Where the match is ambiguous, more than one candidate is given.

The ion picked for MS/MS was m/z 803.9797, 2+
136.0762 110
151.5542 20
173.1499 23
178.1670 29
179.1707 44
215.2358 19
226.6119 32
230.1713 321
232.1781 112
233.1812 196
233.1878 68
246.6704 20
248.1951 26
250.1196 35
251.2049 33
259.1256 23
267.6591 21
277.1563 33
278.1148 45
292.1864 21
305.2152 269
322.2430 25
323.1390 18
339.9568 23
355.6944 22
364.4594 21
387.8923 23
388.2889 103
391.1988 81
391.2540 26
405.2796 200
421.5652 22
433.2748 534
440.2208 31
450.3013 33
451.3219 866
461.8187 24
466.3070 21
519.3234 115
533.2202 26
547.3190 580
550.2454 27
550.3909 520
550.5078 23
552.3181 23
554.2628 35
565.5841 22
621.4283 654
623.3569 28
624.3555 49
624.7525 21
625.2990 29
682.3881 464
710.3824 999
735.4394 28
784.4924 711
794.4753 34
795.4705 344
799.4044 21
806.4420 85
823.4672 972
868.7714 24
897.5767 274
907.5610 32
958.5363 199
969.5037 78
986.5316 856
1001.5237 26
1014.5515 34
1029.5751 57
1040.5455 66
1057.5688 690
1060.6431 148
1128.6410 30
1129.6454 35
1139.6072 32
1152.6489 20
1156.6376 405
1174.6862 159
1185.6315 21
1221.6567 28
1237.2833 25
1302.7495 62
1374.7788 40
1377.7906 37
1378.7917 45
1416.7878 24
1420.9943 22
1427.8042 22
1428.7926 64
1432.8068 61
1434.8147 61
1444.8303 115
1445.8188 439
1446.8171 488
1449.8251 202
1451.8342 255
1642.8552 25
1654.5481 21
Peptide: [TMTpro]-QNYLYAVK[TMTpro], very strong
Mods: a TMTpro tag on the N-terminus and a TMTpro tag on K8; Mass error: +4.5 ppm; Share of listed intensity explained: 73%; Bond coverage: 7 of 7; Observed mass: 1605.945 Da; Stretches of unproven order: none
What each peak is:
710.3824: b3
823.4672: b4
451.3219: y1
986.5316: b5
784.4924: y4
1057.5688: b6
621.4283: y3
547.3190: b2
433.2748: b1
550.3909: y2
682.3881: a3
1156.6376: b7
795.4705: p-NH3++
897.5767: y5
305.2152: whole tag
405.2796: a1
958.5363: a5
1174.6862: y7
1060.6431: y6
519.3234: a2
136.0762: imm Y
806.4420: b4-NH3
391.1988: int NYL
969.5037: b5-NH3
1040.5455: b6-NH3
1029.5751: a6
278.1148: int NY
554.2628: int NYLY
1129.6454: a7 M+1
250.1196: int NY-CO
277.1563: int YL
1139.6072: b7-NH3
440.2208: int YLY
1128.6410: a7

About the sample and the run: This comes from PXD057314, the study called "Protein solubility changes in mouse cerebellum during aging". The biological source of the sample is Mus musculus. Sample conditions: run type: fraction series; material: cerebellum; fraction: 20. The protease here was trypsin. Instrument: Orbitrap Exploris 480; fragmentation: HCD.